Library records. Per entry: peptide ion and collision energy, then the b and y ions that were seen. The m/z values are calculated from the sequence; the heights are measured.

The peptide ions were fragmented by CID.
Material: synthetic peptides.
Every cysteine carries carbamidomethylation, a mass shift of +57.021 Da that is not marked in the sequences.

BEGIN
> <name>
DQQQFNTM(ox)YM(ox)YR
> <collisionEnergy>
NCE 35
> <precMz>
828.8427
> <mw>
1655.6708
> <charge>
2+
244.093	3 b2
338.182	21 y2
372.151	11 b3
448.686	2 y6²⁺
485.218	29 y3
500.210	23 b4
505.707	1 y7²⁺
579.241	2 y8²⁺
643.271	4 y9²⁺
647.278	55 b5
648.281	68 y4
707.300	69 y10²⁺
761.321	14 b6
771.329	6 y11²⁺
795.316	30 y5
862.369	10 b7
896.364	47 y6
1009.404	17 b8
1010.407	100 y7
1157.475	93 y8
1172.468	10 b9
1285.534	49 y9
1319.503	14 b10
1413.593	5 y10
1482.566	15 b11
END

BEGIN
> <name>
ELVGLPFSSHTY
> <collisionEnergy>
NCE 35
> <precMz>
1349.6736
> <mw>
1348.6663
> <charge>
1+
420.188	4 y3
507.220	3 y4
512.308	1 b5
594.252	9 y5
741.320	2 y6
756.429	2 b7
838.373	100 y7
843.461	2 b8
930.493	3 b9
951.457	8 y8
1008.479	33 y9
1067.552	26 b10
1107.547	11 y10
1168.600	48 b11
1220.631	7 y11
END

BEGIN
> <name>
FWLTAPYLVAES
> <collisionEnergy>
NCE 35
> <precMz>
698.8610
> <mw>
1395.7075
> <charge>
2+
235.092	3 y2
306.130	22 y3
334.155	12 b2
405.198	7 y4
447.239	10 b3
518.282	9 y5
548.287	21 b4
619.324	73 b5
681.345	11 y6
716.377	2 b6
778.398	100 y7
849.435	30 y8
879.440	9 b7
950.483	16 y9
992.524	18 b8
1063.567	7 y10
1091.592	71 b9
1162.630	14 b10
1291.672	2 b11
END

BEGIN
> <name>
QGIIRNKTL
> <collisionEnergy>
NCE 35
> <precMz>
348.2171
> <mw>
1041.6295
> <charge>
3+
299.171	6 b3
316.198	100 y5²⁺
372.740	31 y6²⁺
429.282	12 y7²⁺
456.275	38 b8²⁺
457.793	12 y8²⁺
END

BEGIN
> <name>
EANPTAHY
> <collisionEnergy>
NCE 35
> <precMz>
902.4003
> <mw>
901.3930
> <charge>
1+
319.140	44 y2
390.177	10 y3
491.225	1 y4
513.230	1 b5
584.267	16 b6
588.278	74 y5
702.321	16 y6
721.326	100 b7
773.358	11 y7
END

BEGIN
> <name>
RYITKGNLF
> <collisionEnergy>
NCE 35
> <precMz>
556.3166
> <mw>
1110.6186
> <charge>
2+
279.170	9 y2
320.172	11 b2
360.214	5 b6²⁺
396.734	40 y7²⁺
417.235	30 b7²⁺
433.256	74 b3
473.777	79 b8²⁺
534.303	100 b4
578.330	11 y5
662.398	70 b5
679.377	12 y6
719.420	18 b6
792.461	4 y7
833.463	18 b7
946.547	2 b8
955.525	7 y8
END

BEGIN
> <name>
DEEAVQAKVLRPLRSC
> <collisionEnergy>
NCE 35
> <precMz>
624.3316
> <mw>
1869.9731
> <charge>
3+
245.077	23 b2
374.119	15 b3
394.713	2 y6²⁺
445.157	20 b4
451.255	5 y7²⁺
500.790	28 y8²⁺
544.225	36 b5
564.837	25 y9²⁺
600.356	62 y10²⁺
632.318	11 y5
664.385	100 y11²⁺
668.865	1 b12²⁺
672.284	1 b6
713.919	85 y12²⁺
725.407	1 b13²⁺
743.321	3 b7
749.438	96 y13²⁺
803.457	1 b14²⁺
813.959	76 y14²⁺
846.973	1 b15²⁺
871.416	1 b8
878.480	1 y15²⁺
970.484	1 b9
END

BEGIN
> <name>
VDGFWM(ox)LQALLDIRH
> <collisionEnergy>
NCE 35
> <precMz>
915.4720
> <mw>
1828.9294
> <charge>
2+
312.178	12 y2
419.193	1 b4
425.262	42 y3
540.289	35 y4
605.272	3 b5
613.340	1 y10²⁺
653.373	32 y5
706.379	18 y11²⁺
752.307	5 b6
766.457	30 y6
779.914	5 y12²⁺
808.424	100 y13²⁺
837.494	44 y7
865.391	9 b7
965.553	27 y8
993.450	8 b8
1064.487	8 b9
1078.637	21 y9
1177.571	13 b10
1225.672	13 y10
1290.655	13 b11
1405.682	14 b12
1411.751	5 y11
1518.766	6 b13
1674.867	12 b14
END

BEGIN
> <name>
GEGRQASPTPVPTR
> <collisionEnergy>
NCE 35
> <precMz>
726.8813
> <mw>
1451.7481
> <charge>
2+
373.219	6 y3
400.194	4 b4
528.253	2 b5
569.341	6 y5
599.290	1 b6
633.849	100 y12²⁺
670.388	2 y6
686.322	3 b7
698.371	1 y13²⁺
767.441	12 y7
854.473	8 y8
884.422	4 b9
925.510	6 y9
1053.569	12 y10
1080.543	12 b11
1278.644	2 b13
END

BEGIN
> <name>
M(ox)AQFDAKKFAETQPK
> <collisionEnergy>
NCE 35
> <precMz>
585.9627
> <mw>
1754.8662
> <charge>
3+
219.080	10 b2
244.166	10 y2
347.138	15 b3
410.714	5 y7²⁺
468.734	8 b8²⁺
473.272	26 y4
474.761	23 y8²⁺
494.207	8 b4
538.809	5 y9²⁺
542.268	18 b9²⁺
574.327	36 y10²⁺
577.787	13 b10²⁺
602.314	18 y5
609.234	8 b5
631.841	18 y11²⁺
642.308	8 b11²⁺
673.352	36 y6
680.271	5 b6
705.375	54 y12²⁺
756.861	13 b13²⁺
769.404	100 y13²⁺
804.923	36 y14²⁺
808.366	5 b7
820.420	44 y7
936.461	5 b8
948.515	8 y8
END

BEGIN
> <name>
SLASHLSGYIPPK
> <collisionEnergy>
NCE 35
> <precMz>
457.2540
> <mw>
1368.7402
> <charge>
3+
201.123	8 b2
341.218	5 y3
506.285	2 y9²⁺
549.801	5 y10²⁺
585.319	100 y11²⁺
END

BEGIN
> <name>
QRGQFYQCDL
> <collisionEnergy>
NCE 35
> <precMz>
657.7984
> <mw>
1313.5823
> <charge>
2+
247.129	13 y2
285.167	11 b2
342.188	3 b3
390.693	2 b6²⁺
407.159	69 y3
454.722	13 b7²⁺
470.247	45 b4
535.218	78 y4
592.251	100 b9²⁺
593.769	9 y9²⁺
617.315	53 b5
698.281	46 y5
780.379	55 b6
845.350	29 y6
908.437	69 b7
973.408	2 y7
1030.430	17 y8
1068.468	11 b8
1183.495	1 b9
END

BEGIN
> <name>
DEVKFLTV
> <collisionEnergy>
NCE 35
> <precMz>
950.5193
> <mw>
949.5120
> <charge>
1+
344.145	13 b3
472.240	20 b4
479.286	2 y4
607.381	26 y5
619.309	56 b5
706.450	23 y6
732.393	100 b6
833.440	83 b7
835.492	12 y7
END

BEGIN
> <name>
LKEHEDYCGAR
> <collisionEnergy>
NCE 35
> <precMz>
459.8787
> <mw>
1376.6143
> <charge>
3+
175.119	12 y1
232.108	11 y4²⁺
242.186	11 b2
246.156	7 y2
254.648	7 b4²⁺
303.178	96 y3
313.639	25 y5²⁺
319.169	21 b5²⁺
371.229	7 b3
376.682	100 b6²⁺
435.674	15 y7²⁺
463.208	55 y4
504.204	37 y8²⁺
508.288	28 b4
538.229	33 b8²⁺
566.740	5 b9²⁺
568.725	67 y9²⁺
602.259	6 b10²⁺
626.271	73 y5
632.772	89 y10²⁺
637.330	12 b5
741.298	33 y6
752.357	17 b6
870.341	22 y7
915.421	7 b7
1007.400	3 y8
END